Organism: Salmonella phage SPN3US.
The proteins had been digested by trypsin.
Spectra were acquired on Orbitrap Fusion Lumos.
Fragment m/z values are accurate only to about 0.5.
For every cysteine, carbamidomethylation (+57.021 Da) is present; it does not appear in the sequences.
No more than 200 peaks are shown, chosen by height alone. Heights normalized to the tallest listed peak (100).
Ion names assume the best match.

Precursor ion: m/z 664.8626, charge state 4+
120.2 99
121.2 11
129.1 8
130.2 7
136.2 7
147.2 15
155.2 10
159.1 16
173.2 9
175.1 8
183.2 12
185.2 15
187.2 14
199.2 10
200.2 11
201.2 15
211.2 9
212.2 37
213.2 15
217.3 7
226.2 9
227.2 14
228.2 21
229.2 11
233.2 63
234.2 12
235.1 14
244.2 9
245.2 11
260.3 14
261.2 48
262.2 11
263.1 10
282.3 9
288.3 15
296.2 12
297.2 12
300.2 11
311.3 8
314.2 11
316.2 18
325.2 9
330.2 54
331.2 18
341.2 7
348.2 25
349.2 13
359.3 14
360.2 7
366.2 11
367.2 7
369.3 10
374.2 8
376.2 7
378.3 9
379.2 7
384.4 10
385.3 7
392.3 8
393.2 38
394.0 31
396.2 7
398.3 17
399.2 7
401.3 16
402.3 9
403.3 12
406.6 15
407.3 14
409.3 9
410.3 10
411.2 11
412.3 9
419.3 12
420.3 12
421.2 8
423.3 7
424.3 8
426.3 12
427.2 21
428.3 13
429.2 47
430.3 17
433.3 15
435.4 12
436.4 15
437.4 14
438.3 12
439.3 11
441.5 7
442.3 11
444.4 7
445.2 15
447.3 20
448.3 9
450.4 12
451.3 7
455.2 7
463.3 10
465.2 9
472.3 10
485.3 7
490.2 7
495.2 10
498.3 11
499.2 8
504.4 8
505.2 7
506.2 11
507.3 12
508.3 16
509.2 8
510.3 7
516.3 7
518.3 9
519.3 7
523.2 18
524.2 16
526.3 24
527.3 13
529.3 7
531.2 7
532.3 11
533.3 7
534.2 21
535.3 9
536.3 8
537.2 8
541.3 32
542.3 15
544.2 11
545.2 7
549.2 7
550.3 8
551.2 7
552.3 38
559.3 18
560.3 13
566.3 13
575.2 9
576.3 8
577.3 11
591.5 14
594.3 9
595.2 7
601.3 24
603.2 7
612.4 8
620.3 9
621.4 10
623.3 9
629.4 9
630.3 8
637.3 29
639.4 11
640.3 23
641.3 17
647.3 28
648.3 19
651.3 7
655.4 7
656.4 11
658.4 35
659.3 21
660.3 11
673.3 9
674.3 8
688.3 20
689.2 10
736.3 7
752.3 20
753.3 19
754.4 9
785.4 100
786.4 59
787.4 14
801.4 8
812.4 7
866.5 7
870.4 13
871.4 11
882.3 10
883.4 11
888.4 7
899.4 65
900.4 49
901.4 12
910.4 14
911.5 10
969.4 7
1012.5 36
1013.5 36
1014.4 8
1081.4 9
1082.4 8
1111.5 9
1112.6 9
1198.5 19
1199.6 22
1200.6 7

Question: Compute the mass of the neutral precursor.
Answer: Neutral mass = 4 × (m/z − 1.00728) = 2655.421 Da.

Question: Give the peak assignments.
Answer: 785.4 = y7 | 120.2 = immonium F | 899.4 = y8 | 233.2 = a2 | 786.4 = y7 M+1 | 261.2 = b2 | 429.2 = b4-H2O | 393.2 = y7²⁺ | 1012.5 = y9 | 658.4 = b6 | 348.2 = b3 | 688.3 = y6 | 447.3 = b4 | 559.3 = y5 | 430.3 = b4-H2O M+1 | 147.2 = y1 | 260.3 = y2 | 359.3 = y3 | 883.4 = b9 | 656.4 = y12²⁺ | 544.2 = b5 | 472.3 = y4 | 689.2 = y6 M+1 | 673.3 = b13²⁺ | 812.4 = b8 | 866.5 = b9-NH3

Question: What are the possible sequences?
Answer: LFSVPNPGAAEDFLSVINPESLVIK - 0.99

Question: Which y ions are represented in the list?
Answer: y1, y2, y3, y4, y5, y6, y7, y8, y9 and y12.